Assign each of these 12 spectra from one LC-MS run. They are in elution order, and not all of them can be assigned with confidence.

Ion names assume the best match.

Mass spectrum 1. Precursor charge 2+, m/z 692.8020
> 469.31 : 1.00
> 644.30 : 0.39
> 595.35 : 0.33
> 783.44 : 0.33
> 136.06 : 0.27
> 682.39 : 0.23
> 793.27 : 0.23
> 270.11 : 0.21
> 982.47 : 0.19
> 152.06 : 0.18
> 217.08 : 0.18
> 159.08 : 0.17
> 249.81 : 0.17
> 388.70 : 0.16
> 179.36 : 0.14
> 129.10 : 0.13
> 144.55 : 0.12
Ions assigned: 129.10: y1-H2O, 159.08: b2, 217.08: internal-SE, 270.11: b3-H2O, 469.31: y4, 595.35: y6-H3PO4, 682.39: y7-H3PO4, 783.44: y8-H3PO4, 982.47: y9
Candidate peptides:
1. ASEDTTSGS(+79.97)PPKK | probable
2. ASEDTTS(+79.97)GSPPKK | unlikely
The site of the modification is ambiguous.
Error: -1.8 ppm
Protein's organism: Homo sapiens

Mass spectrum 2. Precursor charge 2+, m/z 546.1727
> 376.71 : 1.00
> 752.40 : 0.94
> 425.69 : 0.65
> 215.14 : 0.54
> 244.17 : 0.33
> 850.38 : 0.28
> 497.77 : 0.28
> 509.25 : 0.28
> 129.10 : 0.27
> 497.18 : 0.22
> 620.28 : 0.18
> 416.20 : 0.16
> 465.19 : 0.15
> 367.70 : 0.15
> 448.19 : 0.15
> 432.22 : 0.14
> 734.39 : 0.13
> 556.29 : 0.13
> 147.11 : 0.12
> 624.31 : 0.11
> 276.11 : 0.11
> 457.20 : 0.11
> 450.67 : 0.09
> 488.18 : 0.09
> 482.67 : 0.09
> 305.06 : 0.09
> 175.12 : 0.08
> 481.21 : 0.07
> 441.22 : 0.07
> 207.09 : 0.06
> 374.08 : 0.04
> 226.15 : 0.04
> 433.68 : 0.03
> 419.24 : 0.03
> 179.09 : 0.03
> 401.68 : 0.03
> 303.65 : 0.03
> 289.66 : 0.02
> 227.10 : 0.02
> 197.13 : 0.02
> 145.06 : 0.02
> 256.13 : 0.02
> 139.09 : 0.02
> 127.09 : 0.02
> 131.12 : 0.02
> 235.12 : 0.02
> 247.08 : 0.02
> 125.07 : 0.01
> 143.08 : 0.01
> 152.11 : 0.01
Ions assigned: 175.12: y1, 207.09: b2-H3PO4, 305.06: b2, 374.08: b3-H3PO4, 497.18: precursor-H3PO4++, 556.29: y5-CH4SO, 620.28: y5
Candidate peptides:
1. S(+79.97)HS(+79.97)PM(+15.99)SNR | probable
Error: +0.4 ppm
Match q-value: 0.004
Protein's organism: Homo sapiens

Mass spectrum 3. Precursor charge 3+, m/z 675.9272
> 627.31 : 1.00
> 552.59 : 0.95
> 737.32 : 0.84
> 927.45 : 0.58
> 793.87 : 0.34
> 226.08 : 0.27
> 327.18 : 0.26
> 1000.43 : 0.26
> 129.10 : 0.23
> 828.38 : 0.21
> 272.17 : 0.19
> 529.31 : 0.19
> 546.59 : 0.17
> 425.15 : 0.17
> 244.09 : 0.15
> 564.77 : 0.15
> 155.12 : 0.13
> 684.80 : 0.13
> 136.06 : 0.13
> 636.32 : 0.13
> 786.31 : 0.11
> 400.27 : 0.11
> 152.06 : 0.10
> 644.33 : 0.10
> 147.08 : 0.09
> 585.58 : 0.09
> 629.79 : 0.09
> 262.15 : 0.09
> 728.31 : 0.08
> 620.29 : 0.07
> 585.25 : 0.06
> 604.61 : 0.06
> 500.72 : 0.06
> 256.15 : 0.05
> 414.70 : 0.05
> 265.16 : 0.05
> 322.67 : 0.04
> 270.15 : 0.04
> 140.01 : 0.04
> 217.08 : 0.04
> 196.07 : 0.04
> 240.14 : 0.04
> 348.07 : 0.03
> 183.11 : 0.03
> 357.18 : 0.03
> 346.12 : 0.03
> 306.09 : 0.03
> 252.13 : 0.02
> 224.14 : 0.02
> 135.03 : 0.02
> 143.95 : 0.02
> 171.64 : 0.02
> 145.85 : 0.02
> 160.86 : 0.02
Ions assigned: 140.01: a1, 217.08: internal-SE, 244.09: b3-H3PO4, 256.15: y4-H2O++, 265.16: y4++, 272.17: y2, 322.67: y5++, 346.12: internal-SEE, 357.18: b4-H3PO4, 400.27: y3, 414.70: y7-H3PO4++, 500.72: y9-H3PO4++, 529.31: y4, 564.77: y10-H3PO4++, 627.31: y5-NH3, 644.33: y5, 737.32: y13-H3PO4++, 786.31: y13++, 793.87: y14-H3PO4++, 828.38: y7-H3PO4, 1000.43: y9-H3PO4
Candidate peptides:
1. S(+79.97)SSISEEKGDS(+79.97)DDEKPR | possible
2. SS(+79.97)SISEEKGDS(+79.97)DDEKPR | unlikely
3. SSS(+79.97)ISEEKGDS(+79.97)DDEKPR | unlikely
The site of the modification is ambiguous.
Protein's organism: Homo sapiens

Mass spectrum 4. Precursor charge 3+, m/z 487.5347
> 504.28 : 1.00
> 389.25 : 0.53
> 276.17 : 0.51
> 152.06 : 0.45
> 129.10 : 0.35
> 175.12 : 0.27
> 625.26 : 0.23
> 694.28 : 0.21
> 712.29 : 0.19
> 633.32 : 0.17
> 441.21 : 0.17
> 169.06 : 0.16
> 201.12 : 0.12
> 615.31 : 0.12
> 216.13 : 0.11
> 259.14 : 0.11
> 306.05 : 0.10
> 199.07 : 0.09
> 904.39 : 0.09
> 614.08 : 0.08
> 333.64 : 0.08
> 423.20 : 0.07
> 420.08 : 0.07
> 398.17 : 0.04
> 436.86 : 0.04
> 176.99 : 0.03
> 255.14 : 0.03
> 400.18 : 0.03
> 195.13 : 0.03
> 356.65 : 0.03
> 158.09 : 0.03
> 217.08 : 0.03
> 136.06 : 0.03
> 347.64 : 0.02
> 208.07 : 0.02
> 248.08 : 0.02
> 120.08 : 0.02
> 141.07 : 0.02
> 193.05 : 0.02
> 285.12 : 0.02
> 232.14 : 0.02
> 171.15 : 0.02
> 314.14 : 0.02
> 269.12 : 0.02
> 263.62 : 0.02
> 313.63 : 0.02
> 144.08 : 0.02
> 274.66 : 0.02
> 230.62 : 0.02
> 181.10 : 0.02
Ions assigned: 158.09: y1-NH3, 169.06: b2-H2O, 175.12: y1, 195.13: y3++, 199.07: internal-SE-H2O, 216.13: internal-SK, 217.08: internal-SE, 259.14: y2-NH3, 276.17: y2, 389.25: y3, 441.21: b5-H2O, 504.28: y4, 615.31: y5-H2O, 633.32: y5, 904.39: y8-H3PO4
Candidate peptides:
1. EGGSKS(+79.97)DSEDITR | possible
2. EGGS(+79.97)KSDSEDITR | unlikely
3. EGGSKSDS(+79.97)EDITR | unlikely
The site of the modification is ambiguous.
Protein's organism: Homo sapiens

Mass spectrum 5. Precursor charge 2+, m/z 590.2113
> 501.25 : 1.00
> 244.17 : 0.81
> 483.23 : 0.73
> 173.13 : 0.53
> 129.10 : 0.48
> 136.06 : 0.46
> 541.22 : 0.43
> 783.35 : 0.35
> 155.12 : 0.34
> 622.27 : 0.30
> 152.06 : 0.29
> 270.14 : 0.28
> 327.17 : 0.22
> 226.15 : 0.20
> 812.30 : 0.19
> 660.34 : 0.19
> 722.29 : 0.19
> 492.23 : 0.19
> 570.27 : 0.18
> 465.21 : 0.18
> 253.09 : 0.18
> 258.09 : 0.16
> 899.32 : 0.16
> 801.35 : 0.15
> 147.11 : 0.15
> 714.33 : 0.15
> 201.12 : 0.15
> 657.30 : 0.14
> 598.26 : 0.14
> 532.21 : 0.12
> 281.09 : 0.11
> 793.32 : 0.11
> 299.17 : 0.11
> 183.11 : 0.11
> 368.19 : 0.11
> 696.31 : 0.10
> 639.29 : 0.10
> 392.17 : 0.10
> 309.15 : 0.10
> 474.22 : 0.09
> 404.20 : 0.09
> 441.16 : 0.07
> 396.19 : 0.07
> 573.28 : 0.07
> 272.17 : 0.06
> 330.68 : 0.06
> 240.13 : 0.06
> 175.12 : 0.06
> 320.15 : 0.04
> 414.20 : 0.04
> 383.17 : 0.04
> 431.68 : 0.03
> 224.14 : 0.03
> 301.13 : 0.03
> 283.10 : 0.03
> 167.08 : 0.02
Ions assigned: 129.10: y1-H2O, 147.11: y1, 173.13: internal-LS-CO, 183.11: b2-H3PO4, 201.12: internal-LS, 226.15: y2-H2O, 244.17: y2, 253.09: a2, 258.09: internal-PC(+57.02), 270.14: b3-H3PO4, 281.09: b2, 327.17: b4-H3PO4, 404.20: y3, 414.20: b5-H3PO4, 441.16: y8-H2O++, 501.25: y4, 541.22: precursor-H3PO4++, 570.27: y5-H3PO4, 657.30: y6-H3PO4, 714.33: y7-H3PO4, 801.35: y8-H3PO4, 812.30: y7, 899.32: y8
Candidate peptides:
1. S(+79.97)LSGSS(+79.97)PC(+57.02)PK | confident
Error: +0.0 ppm
Protein's organism: Homo sapiens

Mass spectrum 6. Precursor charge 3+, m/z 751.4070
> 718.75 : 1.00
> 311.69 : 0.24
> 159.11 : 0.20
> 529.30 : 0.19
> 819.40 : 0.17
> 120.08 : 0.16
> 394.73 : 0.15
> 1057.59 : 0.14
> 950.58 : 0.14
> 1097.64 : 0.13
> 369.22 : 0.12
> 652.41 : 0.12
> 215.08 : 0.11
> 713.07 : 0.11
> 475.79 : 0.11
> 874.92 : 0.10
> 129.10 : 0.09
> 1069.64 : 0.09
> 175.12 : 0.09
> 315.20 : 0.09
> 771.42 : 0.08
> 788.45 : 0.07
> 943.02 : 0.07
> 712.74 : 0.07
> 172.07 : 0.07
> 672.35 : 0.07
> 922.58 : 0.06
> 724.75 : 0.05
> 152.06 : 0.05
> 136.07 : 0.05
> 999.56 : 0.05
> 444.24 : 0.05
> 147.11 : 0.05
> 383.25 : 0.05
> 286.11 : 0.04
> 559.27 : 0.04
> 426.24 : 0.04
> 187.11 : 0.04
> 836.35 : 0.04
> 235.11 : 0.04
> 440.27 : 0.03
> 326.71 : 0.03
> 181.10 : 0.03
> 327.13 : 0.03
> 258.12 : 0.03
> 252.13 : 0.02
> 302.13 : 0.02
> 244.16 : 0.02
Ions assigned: 120.08: immonium F, 175.12: y1, 311.69: y5++, 326.71: b6++, 369.22: y3, 383.25: b7++, 394.73: y7-H3PO4++, 440.27: b8++, 475.79: b9++, 529.30: y10-H3PO4++, 652.41: b6, 718.75: precursor-H3PO4+++, 788.45: y7-H3PO4, 922.58: a9, 943.02: y18-H3PO4++, 950.58: b9, 999.56: y19-H3PO4++, 1057.59: y10-H3PO4, 1097.64: b10
Candidate peptides:
1. RLPATLLNAFPTAPS(+79.97)PRPPR | confident
Error: +0.0 ppm
Protein's organism: Homo sapiens

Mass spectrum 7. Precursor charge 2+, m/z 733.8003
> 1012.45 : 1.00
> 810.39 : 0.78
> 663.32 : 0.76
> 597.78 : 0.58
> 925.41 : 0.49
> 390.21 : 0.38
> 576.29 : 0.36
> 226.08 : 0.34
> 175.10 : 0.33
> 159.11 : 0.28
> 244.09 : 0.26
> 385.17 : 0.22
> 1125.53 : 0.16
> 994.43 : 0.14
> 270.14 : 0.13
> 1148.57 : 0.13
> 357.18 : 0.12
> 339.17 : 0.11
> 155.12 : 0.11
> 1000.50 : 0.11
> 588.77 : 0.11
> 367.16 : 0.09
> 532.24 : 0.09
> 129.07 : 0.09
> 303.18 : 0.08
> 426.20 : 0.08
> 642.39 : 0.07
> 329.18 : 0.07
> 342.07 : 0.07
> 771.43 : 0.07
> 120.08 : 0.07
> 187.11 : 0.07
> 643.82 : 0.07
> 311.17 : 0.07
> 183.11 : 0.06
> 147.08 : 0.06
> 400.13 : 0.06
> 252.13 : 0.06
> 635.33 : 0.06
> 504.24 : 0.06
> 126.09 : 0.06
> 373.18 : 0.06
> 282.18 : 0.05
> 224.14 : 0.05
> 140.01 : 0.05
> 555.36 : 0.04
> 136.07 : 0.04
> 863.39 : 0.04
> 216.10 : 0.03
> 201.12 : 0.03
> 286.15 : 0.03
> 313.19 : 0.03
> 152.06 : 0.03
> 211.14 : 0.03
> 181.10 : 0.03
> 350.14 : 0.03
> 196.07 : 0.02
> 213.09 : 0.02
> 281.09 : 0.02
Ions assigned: 120.08: immonium F, 147.08: a2, 183.11: internal-LS-H2O, 201.12: internal-LS, 216.10: internal-SQ, 244.09: b3-H3PO4, 281.09: internal-S(+79.97)L, 286.15: y2-NH3, 303.18: y2, 342.07: b3, 350.14: internal-SDF, 357.18: b4-H3PO4, 373.18: y3-NH3, 390.21: y3, 576.29: y4, 597.78: y10-H3PO4++, 663.32: y5, 810.39: y6, 925.41: y7, 994.43: y8-H2O, 1012.45: y8, 1125.53: y9
Candidate peptides:
1. SSS(+79.97)LSDFSWSQR | likely
2. SS(+79.97)SLSDFSWSQR | unlikely
3. S(+79.97)SSLSDFSWSQR | unlikely
The site of the modification is ambiguous.
Protein's organism: Homo sapiens

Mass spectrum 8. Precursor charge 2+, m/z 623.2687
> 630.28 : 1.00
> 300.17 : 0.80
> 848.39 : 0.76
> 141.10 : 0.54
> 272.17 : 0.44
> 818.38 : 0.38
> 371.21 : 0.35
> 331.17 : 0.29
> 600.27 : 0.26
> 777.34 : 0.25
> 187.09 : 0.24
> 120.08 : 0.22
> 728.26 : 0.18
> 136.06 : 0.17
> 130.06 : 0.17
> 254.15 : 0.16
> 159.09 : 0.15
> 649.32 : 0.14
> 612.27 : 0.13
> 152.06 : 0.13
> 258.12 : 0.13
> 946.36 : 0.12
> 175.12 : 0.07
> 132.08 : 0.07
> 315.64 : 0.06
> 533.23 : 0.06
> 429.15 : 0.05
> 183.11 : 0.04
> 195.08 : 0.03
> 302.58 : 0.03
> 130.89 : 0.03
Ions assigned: 120.08: immonium F, 159.09: immonium W, 175.12: y1, 258.12: internal-WA, 272.17: a2, 300.17: b2, 315.64: y6-H3PO4++, 331.17: y3-H3PO4, 371.21: b3, 429.15: y3, 533.23: y5-H3PO4, 630.28: y6-H3PO4, 728.26: y6, 777.34: y7-H3PO4, 848.39: y8-H3PO4, 946.36: y8
Candidate peptides:
1. LWAFPSDS(+79.97)SR | possible
2. LWAFPSDSS(+79.97)R | possible
The site of the modification is ambiguous.
Protein's organism: Homo sapiens

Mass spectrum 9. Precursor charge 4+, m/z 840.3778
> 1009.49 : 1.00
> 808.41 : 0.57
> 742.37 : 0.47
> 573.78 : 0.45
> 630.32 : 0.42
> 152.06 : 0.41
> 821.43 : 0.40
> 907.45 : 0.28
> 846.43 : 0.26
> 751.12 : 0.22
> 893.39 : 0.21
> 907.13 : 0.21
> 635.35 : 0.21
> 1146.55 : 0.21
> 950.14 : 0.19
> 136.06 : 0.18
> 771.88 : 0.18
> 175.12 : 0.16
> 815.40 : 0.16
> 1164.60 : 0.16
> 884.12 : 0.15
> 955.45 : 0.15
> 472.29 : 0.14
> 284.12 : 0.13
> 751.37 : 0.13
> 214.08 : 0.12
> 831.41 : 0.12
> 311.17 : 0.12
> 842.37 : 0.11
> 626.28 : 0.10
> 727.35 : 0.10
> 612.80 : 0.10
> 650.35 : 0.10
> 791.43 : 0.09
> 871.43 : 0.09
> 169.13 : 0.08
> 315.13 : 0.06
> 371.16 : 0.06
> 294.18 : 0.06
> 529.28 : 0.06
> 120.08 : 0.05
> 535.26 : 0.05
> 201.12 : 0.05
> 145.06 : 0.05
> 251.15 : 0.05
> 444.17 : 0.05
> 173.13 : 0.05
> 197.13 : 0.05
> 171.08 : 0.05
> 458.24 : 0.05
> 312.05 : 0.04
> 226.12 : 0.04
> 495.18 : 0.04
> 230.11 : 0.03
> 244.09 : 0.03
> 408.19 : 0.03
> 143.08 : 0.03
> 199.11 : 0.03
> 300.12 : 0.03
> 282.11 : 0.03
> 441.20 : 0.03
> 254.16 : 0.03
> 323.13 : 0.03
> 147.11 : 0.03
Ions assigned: 145.06: b2, 173.13: internal-IS-CO, 175.12: y1, 199.11: internal-PT, 201.12: internal-IS, 214.08: b3-H3PO4, 226.12: internal-PQ, 230.11: internal-QT, 251.15: internal-LH, 254.16: internal-PR, 284.12: internal-PAD, 315.13: b4-H3PO4, 371.16: internal-SPAD, 444.17: b5-H3PO4, 472.29: y4, 573.78: y9++, 630.32: y10++, 635.35: y5, 771.88: y13++, 808.41: y21+++, 815.40: y14++, 821.43: y6, 846.43: y22+++, 884.12: y23+++, 1009.49: y8, 1146.55: y9
Candidate peptides:
1. SGS(+79.97)TES(+79.97)LNPRPQTTISPADLHGMWYPTVR | unlikely
2. SGS(+79.97)TESLNPRPQTT(+79.97)ISPADLHGMWYPTVR | unlikely
3. SGS(+79.97)TESLNPRPQT(+79.97)TISPADLHGMWYPTVR | unlikely
4. SGSTES(+79.97)LNPRPQTT(+79.97)ISPADLHGMWYPTVR | unlikely
The site of the modification is ambiguous.

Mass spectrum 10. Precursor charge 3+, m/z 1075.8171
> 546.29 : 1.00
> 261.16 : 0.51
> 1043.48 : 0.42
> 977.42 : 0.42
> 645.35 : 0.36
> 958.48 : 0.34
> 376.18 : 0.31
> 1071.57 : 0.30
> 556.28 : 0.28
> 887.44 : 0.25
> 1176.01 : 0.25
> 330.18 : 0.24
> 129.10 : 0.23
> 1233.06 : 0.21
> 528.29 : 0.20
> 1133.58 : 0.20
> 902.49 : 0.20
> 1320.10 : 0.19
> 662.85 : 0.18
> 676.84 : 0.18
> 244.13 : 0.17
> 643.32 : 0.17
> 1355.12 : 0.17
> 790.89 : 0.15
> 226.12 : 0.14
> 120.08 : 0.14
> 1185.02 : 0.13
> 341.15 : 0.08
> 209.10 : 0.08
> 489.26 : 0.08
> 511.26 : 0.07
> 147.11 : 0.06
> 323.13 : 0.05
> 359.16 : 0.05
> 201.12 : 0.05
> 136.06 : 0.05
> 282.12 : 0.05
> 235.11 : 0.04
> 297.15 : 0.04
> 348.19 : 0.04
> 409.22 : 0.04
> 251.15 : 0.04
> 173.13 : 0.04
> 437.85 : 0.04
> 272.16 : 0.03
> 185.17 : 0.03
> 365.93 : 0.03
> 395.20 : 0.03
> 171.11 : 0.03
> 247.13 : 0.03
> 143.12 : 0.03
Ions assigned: 120.08: immonium F, 129.10: y1-H2O, 143.12: internal-GI-CO, 147.11: y1, 171.11: internal-GI, 173.13: internal-SL-CO, 201.12: internal-SL, 235.11: b2, 244.13: y2-NH3, 251.15: internal-HL, 261.16: y2, 272.16: internal-SLA, 282.12: internal-SGH, 330.18: b3-H2O, 348.19: b3, 359.16: y3-NH3, 376.18: y3, 409.22: internal-SLAH, 489.26: y4, 528.29: a5, 546.29: y5, 556.28: b5, 643.32: b6, 645.35: y6, 676.84: b13++, 790.89: b15++, 887.44: b8, 902.49: y9, 958.48: b9, 1071.57: b10, 1133.58: y12, 1320.10: b27-H3PO4++, 1355.12: y27-H3PO4++
Candidate peptides:
1. FSLAHSMLAISGHLDS(+79.97)DDDSGSGSLVGIDNK | probable
2. FSLAHSMLAISGHLDSDDDS(+79.97)GSGSLVGIDNK | unlikely
The site of the modification is ambiguous.
Error: -1.2 ppm
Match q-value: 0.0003
Protein's organism: Homo sapiens

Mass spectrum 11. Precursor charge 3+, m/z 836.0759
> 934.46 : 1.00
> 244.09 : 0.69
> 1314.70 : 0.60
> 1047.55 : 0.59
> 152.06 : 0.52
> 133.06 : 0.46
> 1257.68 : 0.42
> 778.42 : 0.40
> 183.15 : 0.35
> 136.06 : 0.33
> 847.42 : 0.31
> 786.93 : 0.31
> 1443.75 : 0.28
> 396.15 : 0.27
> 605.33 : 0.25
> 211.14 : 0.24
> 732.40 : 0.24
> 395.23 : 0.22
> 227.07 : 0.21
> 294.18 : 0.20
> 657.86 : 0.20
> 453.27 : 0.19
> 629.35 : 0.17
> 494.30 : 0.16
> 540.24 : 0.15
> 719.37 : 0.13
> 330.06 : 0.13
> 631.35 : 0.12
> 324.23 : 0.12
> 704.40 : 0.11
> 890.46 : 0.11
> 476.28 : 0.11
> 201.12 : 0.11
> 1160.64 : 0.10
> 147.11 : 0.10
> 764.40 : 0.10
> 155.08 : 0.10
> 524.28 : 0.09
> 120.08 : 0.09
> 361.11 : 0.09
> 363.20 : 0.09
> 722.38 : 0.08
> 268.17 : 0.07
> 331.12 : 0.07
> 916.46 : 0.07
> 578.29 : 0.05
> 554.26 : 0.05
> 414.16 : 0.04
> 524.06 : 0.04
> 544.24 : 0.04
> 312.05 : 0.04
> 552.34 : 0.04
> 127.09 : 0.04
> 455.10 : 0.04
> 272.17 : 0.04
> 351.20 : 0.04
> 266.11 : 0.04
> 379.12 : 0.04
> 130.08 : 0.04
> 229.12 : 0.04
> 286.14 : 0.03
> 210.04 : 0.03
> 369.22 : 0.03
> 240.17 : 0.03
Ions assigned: 120.08: immonium F, 127.09: internal-GP-CO, 130.08: y1-NH3, 147.11: y1, 155.08: internal-GP, 183.15: internal-PI-CO, 201.12: internal-LS, 211.14: internal-PI, 227.07: b2-NH3, 229.12: internal-EV, 244.09: b2, 268.17: internal-GPL, 286.14: internal-VEG, 294.18: y2, 324.23: internal-PII, 331.12: b3, 395.23: y3, 414.16: b4-H3PO4, 453.27: internal-PIIE, 476.28: y4-H2O, 494.30: y4, 524.28: y9++, 552.34: internal-PIIEV, 629.35: y11++, 631.35: y5, 657.86: y12++, 722.38: y13++, 732.40: y6, 847.42: y7, 916.46: y8-H2O, 934.46: y8, 1047.55: y9, 1160.64: y10, 1257.68: y11, 1314.70: y12, 1443.75: y13
Candidate peptides:
1. DQST(+79.97)PIIEVEGPLLSDTHVTFK | confident
Error: +0.7 ppm
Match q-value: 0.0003
Protein's organism: Homo sapiens

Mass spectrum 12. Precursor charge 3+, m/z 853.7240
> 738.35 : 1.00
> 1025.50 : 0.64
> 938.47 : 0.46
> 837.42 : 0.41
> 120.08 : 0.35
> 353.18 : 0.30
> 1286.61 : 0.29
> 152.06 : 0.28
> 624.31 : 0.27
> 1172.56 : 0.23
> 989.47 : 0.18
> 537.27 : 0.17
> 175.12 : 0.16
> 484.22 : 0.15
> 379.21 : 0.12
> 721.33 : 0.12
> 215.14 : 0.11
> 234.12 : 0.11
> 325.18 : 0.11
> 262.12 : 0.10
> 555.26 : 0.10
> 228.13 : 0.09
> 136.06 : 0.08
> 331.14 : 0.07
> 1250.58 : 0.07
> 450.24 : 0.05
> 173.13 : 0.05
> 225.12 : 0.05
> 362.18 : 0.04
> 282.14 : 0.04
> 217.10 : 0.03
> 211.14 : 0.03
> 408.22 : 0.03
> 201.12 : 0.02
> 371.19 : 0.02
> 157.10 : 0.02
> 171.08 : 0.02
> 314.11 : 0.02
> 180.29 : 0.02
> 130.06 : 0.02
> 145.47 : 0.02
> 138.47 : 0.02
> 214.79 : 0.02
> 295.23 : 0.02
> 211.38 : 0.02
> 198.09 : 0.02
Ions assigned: 120.08: immonium F, 173.13: internal-TV-CO, 175.12: y1, 201.12: internal-TV, 215.14: a2, 225.12: b2-H2O, 228.13: internal-IN, 234.12: internal-NF-CO, 262.12: internal-NF, 282.14: b3-H2O, 331.14: internal-GAMA, 353.18: b4-H2O, 362.18: y3-NH3, 371.19: b4, 379.21: y3, 450.24: y4, 484.22: b5-H2O, 537.27: y5, 555.26: b6-H2O, 624.31: y6, 721.33: y7-NH3, 738.35: y7, 837.42: y8, 938.47: y9, 1025.50: y10, 1172.56: y11, 1286.61: y12
Candidate peptides:
1. ELGAMAFS(+79.97)TTAINFSTVNSSAGFR | possible
2. ELGAMAFSTT(+79.97)AINFSTVNSSAGFR | unlikely
3. ELGAMAFST(+79.97)TAINFSTVNSSAGFR | unlikely
The site of the modification is ambiguous.
Protein's organism: Homo sapiens

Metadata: This one is from Homo sapiens. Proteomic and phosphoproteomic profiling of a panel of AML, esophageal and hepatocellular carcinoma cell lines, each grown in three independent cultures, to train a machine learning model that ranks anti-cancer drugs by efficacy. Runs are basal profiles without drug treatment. Sample details: material: cancer cell line. The protease here was trypsin. Instrument for these spectra: Q Exactive Plus.